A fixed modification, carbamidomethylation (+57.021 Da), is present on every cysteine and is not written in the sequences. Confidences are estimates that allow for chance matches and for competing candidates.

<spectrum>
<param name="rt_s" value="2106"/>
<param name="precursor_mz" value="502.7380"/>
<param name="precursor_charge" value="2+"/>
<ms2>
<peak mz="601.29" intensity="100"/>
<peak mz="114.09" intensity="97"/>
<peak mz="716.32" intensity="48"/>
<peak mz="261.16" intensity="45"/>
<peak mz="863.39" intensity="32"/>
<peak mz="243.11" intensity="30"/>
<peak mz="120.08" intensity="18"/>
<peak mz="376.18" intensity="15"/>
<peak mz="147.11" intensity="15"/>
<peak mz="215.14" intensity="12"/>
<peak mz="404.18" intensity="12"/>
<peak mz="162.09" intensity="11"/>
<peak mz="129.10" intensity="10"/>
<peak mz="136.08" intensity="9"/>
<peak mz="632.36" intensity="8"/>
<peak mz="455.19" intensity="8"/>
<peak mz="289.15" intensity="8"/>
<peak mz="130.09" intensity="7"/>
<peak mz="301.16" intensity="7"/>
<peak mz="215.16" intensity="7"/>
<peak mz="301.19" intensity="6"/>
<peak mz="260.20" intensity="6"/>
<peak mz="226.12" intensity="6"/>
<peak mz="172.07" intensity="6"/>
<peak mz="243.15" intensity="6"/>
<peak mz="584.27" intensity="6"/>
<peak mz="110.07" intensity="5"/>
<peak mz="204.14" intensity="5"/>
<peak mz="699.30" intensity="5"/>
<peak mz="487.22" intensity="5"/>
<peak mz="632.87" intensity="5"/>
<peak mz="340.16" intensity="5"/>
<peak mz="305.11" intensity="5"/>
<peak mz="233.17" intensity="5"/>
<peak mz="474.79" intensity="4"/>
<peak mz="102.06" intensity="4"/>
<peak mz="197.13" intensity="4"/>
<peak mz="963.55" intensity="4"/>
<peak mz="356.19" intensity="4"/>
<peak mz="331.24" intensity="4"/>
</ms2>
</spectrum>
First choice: (ac)-VFDPQNDK - confident, 99%
Modified residues: acetylation on the N-terminus
Molecular formula: C44H65N11O16
Bonds covered: 5 of 7
Species: Homo sapiens
Measured neutral mass: 1003.461 Da
Order not shown by the fragments: P4-Q5, N6-D7
Marked peaks: a1 = 114.09 | Imm-F = 120.08 | y1-H2O = 129.10 | y1-NH3 = 130.09 | y1 = 147.11 | int. PQ = 226.12 | int. QN = 243.11 | a2 = 261.16 | b2 = 289.15 | int. PQN = 340.16 | y3 = 376.18 | b3 = 404.18 | int. DPQN = 455.19 | y4-NH3 = 487.22 | y5-NH3 = 584.27 | y5 = 601.29 | y6 = 716.32 | y7 = 863.39

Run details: In terms of species, the sample is from Homo sapiens. Cleaved with trypsin. Dissociation method: HCD.